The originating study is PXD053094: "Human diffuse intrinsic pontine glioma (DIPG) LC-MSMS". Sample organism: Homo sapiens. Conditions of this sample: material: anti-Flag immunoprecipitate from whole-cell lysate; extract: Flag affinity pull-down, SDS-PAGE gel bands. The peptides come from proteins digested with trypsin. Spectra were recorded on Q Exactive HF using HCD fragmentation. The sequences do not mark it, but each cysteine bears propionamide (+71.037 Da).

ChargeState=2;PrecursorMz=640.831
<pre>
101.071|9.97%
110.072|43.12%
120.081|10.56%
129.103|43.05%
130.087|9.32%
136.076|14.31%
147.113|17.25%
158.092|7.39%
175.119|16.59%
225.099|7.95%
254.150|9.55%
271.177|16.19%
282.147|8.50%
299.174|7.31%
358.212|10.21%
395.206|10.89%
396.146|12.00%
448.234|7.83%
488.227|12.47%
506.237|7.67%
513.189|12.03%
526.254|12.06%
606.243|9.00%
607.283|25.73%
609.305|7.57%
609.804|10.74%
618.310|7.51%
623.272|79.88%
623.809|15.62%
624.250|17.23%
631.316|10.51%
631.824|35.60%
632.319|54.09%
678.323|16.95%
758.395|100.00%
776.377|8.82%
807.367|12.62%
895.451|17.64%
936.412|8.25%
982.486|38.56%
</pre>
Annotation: nothing assigned
Candidate: unidentified
Precursor neutral mass: 1279.647 Da